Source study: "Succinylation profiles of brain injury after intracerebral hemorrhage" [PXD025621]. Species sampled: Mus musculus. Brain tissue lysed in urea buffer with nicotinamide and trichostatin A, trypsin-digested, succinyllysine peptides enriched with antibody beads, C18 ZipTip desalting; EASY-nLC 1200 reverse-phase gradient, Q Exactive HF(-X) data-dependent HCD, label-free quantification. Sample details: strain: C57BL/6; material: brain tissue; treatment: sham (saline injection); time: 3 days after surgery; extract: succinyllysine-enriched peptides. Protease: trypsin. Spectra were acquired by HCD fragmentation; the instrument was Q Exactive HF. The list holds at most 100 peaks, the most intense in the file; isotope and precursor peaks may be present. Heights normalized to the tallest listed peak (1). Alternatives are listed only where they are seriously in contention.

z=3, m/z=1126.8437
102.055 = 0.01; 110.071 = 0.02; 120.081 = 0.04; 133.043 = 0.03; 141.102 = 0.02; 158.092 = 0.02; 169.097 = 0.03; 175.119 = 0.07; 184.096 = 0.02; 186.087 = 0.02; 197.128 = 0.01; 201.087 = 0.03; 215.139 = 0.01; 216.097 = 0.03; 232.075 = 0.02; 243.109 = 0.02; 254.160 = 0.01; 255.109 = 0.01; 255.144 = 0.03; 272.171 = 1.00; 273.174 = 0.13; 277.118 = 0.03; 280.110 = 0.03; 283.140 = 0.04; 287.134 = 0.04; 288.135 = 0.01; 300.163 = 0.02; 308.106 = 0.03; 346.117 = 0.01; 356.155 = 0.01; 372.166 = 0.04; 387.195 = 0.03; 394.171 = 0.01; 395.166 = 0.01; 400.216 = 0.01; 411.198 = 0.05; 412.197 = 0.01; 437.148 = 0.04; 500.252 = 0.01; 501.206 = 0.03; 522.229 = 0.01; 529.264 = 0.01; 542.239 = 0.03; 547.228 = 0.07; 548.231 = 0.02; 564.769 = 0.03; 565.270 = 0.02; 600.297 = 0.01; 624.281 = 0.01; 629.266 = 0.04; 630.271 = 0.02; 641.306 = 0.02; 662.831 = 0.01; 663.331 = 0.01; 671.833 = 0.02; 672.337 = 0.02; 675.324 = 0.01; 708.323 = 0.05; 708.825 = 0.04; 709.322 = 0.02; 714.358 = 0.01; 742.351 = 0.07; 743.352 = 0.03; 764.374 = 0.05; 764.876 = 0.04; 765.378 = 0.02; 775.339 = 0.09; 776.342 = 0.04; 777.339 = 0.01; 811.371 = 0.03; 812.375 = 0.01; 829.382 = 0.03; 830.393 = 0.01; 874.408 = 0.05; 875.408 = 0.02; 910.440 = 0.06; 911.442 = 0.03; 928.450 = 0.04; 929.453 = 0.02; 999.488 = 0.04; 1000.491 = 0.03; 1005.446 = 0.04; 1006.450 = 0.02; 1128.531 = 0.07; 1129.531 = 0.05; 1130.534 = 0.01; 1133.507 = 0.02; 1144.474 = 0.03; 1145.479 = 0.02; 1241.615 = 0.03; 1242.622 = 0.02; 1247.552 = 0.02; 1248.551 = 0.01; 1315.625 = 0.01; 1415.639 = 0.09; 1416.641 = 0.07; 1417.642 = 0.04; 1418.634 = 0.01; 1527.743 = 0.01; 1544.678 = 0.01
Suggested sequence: AYHEQLSVAEITNAC[Carbamidomethyl]FEPANQMVK[Succinyl]C[Carbamidomethyl]DPR (99%)
Modified residues: carbamidomethylation on C15, succinylation on K24 and carbamidomethylation on C25; Elemental formula: C143H220N40O49S3; Share of listed intensity explained: 95%; Cleavages seen: 22 of 27; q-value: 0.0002; Measured neutral mass: 3377.509 Da; Order not shown by the fragments: A1-H3, N13-A14, C15-F16, P18-A19
Fragment ions:
- 175.119: y1
- 272.171: y2
- 387.195: y3
- 547.228: y4
- 775.339: y5
- 874.408: y6
- 1005.446: y7
- 1133.507: y8
- 1247.552: y9
- 624.281: y9++
- 1415.639: y11
- 708.323: y11++
- 1544.678: y12
- 372.166: b3
- 501.206: b4
- 629.266: b5
- 742.351: b6
- 829.382: b7
- 928.450: b8
- 999.488: b9
- 500.252: b9++
- 1128.531: b10
- 564.769: b10++
- 1241.615: b11
- 671.833: b12++
- 1527.743: b14
- 764.374: b14++
- 158.092: y1-NH3
- 254.160: y2-H2O
- 255.144: y2-NH3
- 811.371: b7-H2O
- 910.440: b8-H2O
- 662.831: b12-H2O++
- 714.358: a6
- 141.102: internal PA-CO
- 169.097: internal PA
- 186.087: internal NA
- 197.128: internal IT-H2O
- 201.087: internal AE
- 215.139: internal IT
- 216.097: internal TN
- 232.075: internal AC[Carbamidomethyl]
- 243.109: internal NQ
- 277.118: internal FE
- 280.110: internal C[Carbamidomethyl]F-CO
- 283.140: internal PAN
- 287.134: internal TNA
- 308.106: internal C[Carbamidomethyl]F
- 346.117: internal NAC[Carbamidomethyl]
- 395.166: internal HEQ
- 400.216: internal ITNA
- 411.198: internal PANQ
- 437.148: internal C[Carbamidomethyl]FE
- 542.239: internal PANQM
- 641.306: internal PANQMV
- 102.055: Imm-E
- 110.071: Imm-H
- 120.081: Imm-F
- 133.043: Imm-C(cam)
- 273.174: y2 isotope
- 288.135: internal TNA isotope
- 548.231: y4 isotope
- 565.270: b10++ isotope
- 630.271: b5 isotope
- 663.331: b12-H2O++ isotope
- 672.337: b12++ isotope
- 708.825: y11++ isotope
- 709.322: y11++ 2nd isotope
- 743.352: b6 isotope
- 764.876: b14++ isotope
- 765.378: b14++ 2nd isotope
- 776.342: y5 isotope
- 777.339: y5 2nd isotope
- 812.375: b7-H2O isotope
- 830.393: b7 isotope
- 875.408: y6 isotope
- 911.442: b8-H2O isotope
- 929.453: b8 isotope
- 1000.491: b9 isotope
- 1006.450: y7 isotope
- 1129.531: b10 isotope
- 1130.534: b10 2nd isotope
- 1242.622: b11 isotope
- 1248.551: y9 isotope
- 1416.641: y11 isotope
- 1417.642: y11 2nd isotope
- 1418.634: y11 3rd isotope